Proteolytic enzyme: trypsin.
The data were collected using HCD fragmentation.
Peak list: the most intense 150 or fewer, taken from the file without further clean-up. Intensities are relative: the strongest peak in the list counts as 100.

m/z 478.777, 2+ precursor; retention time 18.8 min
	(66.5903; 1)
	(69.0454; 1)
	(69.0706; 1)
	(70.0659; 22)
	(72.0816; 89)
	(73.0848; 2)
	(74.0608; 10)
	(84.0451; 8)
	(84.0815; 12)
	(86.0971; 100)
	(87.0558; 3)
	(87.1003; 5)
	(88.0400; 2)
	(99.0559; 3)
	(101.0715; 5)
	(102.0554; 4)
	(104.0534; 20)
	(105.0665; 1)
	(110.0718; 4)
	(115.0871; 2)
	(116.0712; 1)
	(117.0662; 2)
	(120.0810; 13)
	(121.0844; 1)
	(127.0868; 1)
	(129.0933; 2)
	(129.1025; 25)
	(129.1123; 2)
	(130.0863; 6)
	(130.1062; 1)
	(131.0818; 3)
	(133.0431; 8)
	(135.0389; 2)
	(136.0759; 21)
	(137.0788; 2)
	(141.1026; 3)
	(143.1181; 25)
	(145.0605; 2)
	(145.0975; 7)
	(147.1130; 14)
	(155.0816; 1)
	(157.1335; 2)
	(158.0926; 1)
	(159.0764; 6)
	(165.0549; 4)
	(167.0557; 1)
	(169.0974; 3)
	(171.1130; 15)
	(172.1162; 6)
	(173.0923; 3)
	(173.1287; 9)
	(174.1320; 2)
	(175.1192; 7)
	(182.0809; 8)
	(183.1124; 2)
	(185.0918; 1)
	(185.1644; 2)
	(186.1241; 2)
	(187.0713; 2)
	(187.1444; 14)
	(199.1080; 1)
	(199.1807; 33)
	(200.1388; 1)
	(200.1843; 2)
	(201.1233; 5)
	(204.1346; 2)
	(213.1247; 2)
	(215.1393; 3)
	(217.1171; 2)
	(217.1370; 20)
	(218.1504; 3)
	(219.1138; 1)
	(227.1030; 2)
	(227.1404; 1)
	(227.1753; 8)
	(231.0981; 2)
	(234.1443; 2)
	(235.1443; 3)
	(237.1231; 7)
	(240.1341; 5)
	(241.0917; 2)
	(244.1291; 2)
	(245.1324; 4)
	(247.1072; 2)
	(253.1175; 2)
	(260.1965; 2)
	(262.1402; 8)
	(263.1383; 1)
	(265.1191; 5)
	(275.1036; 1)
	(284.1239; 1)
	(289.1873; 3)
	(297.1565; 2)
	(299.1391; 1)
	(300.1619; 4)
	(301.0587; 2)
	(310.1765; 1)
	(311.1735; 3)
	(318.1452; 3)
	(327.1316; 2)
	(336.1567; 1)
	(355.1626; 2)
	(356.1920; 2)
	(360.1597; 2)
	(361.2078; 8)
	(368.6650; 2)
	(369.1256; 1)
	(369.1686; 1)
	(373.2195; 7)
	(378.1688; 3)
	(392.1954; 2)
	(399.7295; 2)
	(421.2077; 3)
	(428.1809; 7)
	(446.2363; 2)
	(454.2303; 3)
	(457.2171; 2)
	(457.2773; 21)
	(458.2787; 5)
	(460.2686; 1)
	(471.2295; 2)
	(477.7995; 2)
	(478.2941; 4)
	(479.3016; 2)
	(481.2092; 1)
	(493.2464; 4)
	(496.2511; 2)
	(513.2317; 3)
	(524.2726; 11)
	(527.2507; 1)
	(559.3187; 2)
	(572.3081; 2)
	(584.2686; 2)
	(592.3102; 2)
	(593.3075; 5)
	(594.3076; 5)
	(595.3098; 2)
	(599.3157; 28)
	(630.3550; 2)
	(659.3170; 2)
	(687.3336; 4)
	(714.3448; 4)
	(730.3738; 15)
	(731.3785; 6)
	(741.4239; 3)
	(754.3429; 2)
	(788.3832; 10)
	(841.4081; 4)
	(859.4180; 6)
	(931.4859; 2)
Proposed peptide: LLSADPAAAK
ID confidence: 0.99
Modified residues: none; Molecular formula: C42H73N11O14; Intensity explained: 34%; Backbone bonds with an ion: 6 of 9
Marked peaks: 147.1130: y1 +K, 218.1504: y2 +A, 289.1873: y3 +A, 457.2773: y5 +PA, 572.3081: y6 +D, 730.3738: y8 +SA, 227.1753: b2 +LL, 129.1025: y1-H2O, 130.0863: y1-NH3, 200.1388: y2-H2O, 201.1233: y2-NH3, 199.1807: a2, 240.1341: internal-PAA, 284.1239: internal-ADP, 311.1735: internal-PAAA, 355.1626: internal-ADPA, 70.0659: imm(P), 84.0815: imm(K-NH3), 86.0971: imm(L/I), 88.0400: imm(D), 87.1003: imm(L/I) isotope, 130.1062: y1-H2O isotope, 200.1843: a2 isotope, 458.2787: y5 isotope, 731.3785: y8 isotope
Likely also present: VATYYVDK, charge 2, m/z 479.75; its peaks: 171.1130: b2, 262.1402: y2, 361.2078: y3, 524.2726: y4, 687.3336: y5, 788.3832: y6, 859.4180: y7